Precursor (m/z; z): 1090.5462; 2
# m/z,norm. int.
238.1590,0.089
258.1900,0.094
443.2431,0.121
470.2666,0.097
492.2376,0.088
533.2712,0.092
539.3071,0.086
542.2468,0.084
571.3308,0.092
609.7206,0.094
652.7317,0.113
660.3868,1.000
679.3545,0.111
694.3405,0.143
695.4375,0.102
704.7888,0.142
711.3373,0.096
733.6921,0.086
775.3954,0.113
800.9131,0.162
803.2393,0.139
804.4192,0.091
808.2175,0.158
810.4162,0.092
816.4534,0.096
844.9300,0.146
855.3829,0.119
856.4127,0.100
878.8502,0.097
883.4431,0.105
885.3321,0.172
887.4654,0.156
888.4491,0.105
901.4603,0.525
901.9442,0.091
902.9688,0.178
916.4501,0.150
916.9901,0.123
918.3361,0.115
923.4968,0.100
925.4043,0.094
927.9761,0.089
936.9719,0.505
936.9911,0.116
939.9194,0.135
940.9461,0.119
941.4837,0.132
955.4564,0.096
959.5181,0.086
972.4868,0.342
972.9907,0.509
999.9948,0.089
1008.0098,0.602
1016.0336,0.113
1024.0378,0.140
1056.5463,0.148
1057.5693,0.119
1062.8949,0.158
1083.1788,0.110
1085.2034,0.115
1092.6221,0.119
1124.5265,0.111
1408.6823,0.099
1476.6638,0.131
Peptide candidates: {"TRPDLPSGDGQPALDPAIAAAF": 0.90}
Modifications: none
Calculated monoisotopic mass: 2179.0909 Da
Error: -6.0 ppm
Intensity explained: 34%
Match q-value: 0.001
Protein match: Polypyrimidine tract-binding protein 2 (PTBP2, Q9UKA9)
Residues: 273-294
Organism: Homo sapiens
Precursor neutral mass: 2179.078 Da
Order taken from the database: T1-Q11, A13-L14, D15-A17
Fragment annotation: 775.3954 y8; 959.5181 y10 +AL; 1056.5463 y11 +P; 1124.5265 b11; 844.9300 b17^2; 901.4603 b18^2 +I; 936.9719 b19^2 +A; 972.4868 b20^2 +A; 1008.0098 b21^2 +A; 941.4837 y10-H2O; 694.3405 b14-H2O^2; 927.9761 b19-H2O^2; 972.9907 b20^2 M+1

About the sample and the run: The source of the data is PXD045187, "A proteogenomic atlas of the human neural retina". The sample was prepared from Homo sapiens. Digestion enzyme: chymotrypsin. Mass spectrometer: timsTOF Pro 2.